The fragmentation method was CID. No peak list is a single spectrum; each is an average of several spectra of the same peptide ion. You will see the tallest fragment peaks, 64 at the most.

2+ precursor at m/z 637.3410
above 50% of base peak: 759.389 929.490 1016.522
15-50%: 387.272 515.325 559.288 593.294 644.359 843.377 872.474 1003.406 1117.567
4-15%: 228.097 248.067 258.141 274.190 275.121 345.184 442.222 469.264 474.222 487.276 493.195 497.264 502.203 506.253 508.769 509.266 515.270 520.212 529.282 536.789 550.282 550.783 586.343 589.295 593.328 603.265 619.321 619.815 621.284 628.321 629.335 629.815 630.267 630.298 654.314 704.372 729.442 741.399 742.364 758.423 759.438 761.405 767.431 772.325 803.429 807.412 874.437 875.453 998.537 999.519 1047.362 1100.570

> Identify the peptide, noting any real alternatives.
GVTSGLDEQLVR [near certain, 99%]

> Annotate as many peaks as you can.
- y8, 929.490
- y6, 759.389
- y9, 1016.522
- y7, 872.474
- y10, 1117.567
- y5, 644.359
- y4, 515.325
- y10 2+, 559.288
- y3, 387.272
- b6-H2O, 497.264
- precursor-H2O 2+, 628.321
- b3, 258.141
- b6, 515.270
- y10-NH3 2+, 550.783
- y9-NH3, 999.519
- y6-NH3, 742.364
- y10-H2O 2+, 550.282
- b7, 630.298
- y9 2+, 508.769
- a6, 487.276
- y2, 274.190

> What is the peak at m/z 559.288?
Assignment for m/z 559.288: y10 2+, i.e. the last 10 residues (TSGLDEQLVR), charge 2+.

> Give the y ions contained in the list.
y2, y3, y4, y5, y6, y7, y8, y9 and y10.